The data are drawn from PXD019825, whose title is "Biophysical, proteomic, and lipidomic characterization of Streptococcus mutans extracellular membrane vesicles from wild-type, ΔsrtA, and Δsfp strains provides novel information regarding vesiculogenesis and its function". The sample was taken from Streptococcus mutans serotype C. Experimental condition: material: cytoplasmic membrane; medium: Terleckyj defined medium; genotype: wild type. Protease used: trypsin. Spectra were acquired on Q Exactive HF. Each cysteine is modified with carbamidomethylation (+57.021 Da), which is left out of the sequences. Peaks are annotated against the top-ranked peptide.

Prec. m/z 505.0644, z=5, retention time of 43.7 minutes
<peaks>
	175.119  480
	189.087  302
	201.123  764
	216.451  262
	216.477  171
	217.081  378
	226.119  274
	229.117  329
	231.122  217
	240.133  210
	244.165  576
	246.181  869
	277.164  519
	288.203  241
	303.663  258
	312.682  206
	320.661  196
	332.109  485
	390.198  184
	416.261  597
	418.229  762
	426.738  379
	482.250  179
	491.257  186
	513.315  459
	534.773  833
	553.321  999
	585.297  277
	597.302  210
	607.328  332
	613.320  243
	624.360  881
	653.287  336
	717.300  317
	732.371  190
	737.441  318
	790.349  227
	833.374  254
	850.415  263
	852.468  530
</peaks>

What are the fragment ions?
175.119 -> y1+, 189.087 -> int. TS, 201.123 -> int. DL-CO, 217.081 -> int. SE, 229.117 -> int. DL, 277.164 -> y4++, 288.203 -> y2+, 312.682 -> y5++, 332.109 -> int. SED, 416.261 -> y3+, 418.229 -> y7-NH3++, 426.738 -> y7++, 482.250 -> y8-H2O++, 491.257 -> y8++, 534.773 -> y9++, 553.321 -> y4+, 585.297 -> y10++, 607.328 -> y5-NH3+, 624.360 -> y5+, 737.441 -> y6+, 850.415 -> b7+, 852.468 -> y7+

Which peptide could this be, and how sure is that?
KHENNQVKLNFTSEDLAHQIR (confidence 99%)

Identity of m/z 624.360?
You are looking at y5+ at m/z 624.360, which corresponds to the last 5 residues (AHQIR), charge 1+.

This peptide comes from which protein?
Amino acid ABC transporter substrate-binding protein (IGS65_008915, A0AAX1K2E1), residues 157 to 177.

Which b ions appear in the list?
b7.

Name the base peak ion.
The peak at m/z 553.321 is the ion y4+, which here means the last 4 residues (HQIR), charge 1+.